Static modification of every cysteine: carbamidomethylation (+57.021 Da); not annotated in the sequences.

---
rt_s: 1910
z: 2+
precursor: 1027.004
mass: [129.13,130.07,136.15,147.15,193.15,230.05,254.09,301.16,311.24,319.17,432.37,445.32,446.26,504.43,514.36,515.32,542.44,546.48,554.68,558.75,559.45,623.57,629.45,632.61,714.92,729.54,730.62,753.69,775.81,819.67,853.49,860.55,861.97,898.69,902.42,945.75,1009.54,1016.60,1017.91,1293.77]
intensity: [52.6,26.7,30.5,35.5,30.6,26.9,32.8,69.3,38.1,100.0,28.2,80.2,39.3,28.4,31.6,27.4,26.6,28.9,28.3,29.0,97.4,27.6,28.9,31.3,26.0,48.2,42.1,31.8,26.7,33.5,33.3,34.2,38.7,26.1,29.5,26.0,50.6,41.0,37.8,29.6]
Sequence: CSAINTLNYSTVAVNPSNK (prob. 99%)
Matched intensity: 48% | Bonds covered: 9 of 18 | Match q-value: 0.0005 | Protein match: Nus factor SuhB (suhB, P57372) | Residues: 143-161 | Measured neutral mass: 2051.993 Da | Order taken from the database: C1-A3, T6-L7, N8-Y9, S10-V12, A13-V14, P16-N18
Assignments: y1 147.15 | y4 445.32 | y5 559.45 | y7 729.54 | y10 1016.60 | y12 1293.77 | b3 319.17 | b4 432.37 | b5 546.48 | y1-H2O 129.13 | b2-H2O 230.05 | b3-H2O 301.16 | b6-H2O 629.45 | precursor-H2O++ 1017.91 | imm(Y) 136.15

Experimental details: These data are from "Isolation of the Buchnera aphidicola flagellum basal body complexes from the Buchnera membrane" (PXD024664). The origin of the sample is Buchnera aphidicola str. APS (Acyrthosiphon pisum). Recorded for this sample: strain: APS (symbiont of Acyrthosiphon pisum); material: Buchnera cells isolated from pea aphids; host: Acyrthosiphon pisum line LSR1, 4th instar. Protein digestion was performed with trypsin. Mass spectrometer used: Orbitrap Fusion. Fragment tolerance: 0.5 m/z.